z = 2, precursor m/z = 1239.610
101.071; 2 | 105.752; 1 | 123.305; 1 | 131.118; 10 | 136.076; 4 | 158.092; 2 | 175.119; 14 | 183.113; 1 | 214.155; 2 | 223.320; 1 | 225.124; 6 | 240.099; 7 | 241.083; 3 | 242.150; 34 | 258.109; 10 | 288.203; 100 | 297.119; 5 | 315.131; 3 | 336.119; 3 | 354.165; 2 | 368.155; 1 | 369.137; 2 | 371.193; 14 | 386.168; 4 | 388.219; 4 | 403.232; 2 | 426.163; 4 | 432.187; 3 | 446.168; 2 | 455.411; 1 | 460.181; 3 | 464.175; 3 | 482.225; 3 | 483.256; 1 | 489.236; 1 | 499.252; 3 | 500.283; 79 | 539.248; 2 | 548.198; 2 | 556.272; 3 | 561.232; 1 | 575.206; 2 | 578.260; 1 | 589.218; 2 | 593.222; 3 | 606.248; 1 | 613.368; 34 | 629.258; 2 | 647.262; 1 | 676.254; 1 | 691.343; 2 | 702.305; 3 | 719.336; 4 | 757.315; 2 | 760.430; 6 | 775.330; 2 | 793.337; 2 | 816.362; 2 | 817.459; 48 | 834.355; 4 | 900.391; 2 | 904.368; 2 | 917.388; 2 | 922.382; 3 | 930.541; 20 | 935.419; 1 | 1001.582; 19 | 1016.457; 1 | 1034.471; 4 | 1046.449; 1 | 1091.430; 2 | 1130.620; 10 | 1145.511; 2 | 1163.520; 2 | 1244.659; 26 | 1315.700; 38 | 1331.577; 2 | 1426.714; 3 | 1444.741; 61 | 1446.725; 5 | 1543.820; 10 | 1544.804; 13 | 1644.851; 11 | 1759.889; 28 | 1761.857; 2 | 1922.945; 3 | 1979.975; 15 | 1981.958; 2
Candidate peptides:
1) LQEQGYDTVEANEALGFLPDLR, confident
Chemical formula: C109H168N28O38
Cleavages seen: 20 of 21
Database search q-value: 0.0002
Protein's organism: Bacillus subtilis
Observed mass: 2477.205 Da
Annotated peaks:
101.07  imm Q
136.08  imm Y
158.09  y1-NH3
175.12  y1
214.16  a2
225.12  b2-NH3
240.10  QE-H2O internal
242.15  b2
258.11  QE internal
288.20  y2
297.12  EQG-H2O internal
315.13  EQG internal
336.12  GYD internal
354.17  b3-NH3
368.16  QEQ-H2O internal
371.19  b3
386.17  QEQ internal
403.23  y3
464.18  QGYD internal
482.23  b4-NH3
483.26  y4-NH3
499.25  b4
500.28  y4
539.25  b5-NH3
556.27  b5
613.37  y5
691.34  a6
702.31  b6-NH3
719.34  b6
760.43  y6
816.36  b7-H2O
817.46  y7
834.36  b7
930.54  y8
935.42  b8
1001.58  y9
1016.46  b9-H2O
1034.47  b9
1130.62  y10
1145.51  b10-H2O
1163.52  b10
1244.66  y11
1315.70  y12
1331.58  b12-NH3
1444.74  y13
1543.82  y14
1644.85  y15
1759.89  y16
1922.95  y17
1979.98  y18

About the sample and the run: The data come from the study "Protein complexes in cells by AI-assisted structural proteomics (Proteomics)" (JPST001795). Taxon: Bacillus subtilis subsp. subtilis str. 168. Digestion of the proteins employed trypsin. The mass spectrometer was Q Exactive.